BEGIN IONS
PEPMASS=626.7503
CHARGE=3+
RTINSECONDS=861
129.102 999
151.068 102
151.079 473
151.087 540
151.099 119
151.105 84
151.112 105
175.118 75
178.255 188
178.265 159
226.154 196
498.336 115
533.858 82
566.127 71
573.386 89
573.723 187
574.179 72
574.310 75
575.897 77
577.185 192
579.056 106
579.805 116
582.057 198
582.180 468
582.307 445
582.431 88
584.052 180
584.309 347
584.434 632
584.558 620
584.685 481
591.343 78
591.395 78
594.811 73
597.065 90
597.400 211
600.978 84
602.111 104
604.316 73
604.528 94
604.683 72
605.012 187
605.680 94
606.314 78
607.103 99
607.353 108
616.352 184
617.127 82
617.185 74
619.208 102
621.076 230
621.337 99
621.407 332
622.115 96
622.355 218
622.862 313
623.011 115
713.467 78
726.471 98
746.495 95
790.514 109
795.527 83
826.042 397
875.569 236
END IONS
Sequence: KVAKSPKKAKVAKPKKAA 90%
Modifications: none
Theoretical neutral mass: 1877.2302 Da
Mass error: -0.6 ppm
Protein: Histone H1.2 (H1-2, P16403)
Protein positions: 169-186
Order not fixed by the main ion series: S5-K10, A12-K15, K16-A18
Peak identities: b10^2+ = 533.86, y17^3+ = 584.05, precursor-NH3^3+ = 621.08, precursor-NH3^3+ isotope = 621.41, y7 = 713.47, y14^2+ = 726.47, y15^2+ = 790.51, b15^2+ = 795.53, y16^2+ = 826.04, y17^2+ = 875.57

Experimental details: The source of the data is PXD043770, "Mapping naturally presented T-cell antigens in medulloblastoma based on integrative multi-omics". Source species: Homo sapiens. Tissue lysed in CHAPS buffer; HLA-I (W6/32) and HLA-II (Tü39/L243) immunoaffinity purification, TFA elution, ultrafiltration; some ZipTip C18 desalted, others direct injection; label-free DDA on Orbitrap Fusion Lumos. The sample: material: brain tumor tissue; clinical group: medulloblastoma; extract: HLA class II immunoprecipitation (Tü39 and L243). The peptides were not produced by a protease digestion step. MS instrument: Orbitrap Fusion Lumos | fragmentation: HCD.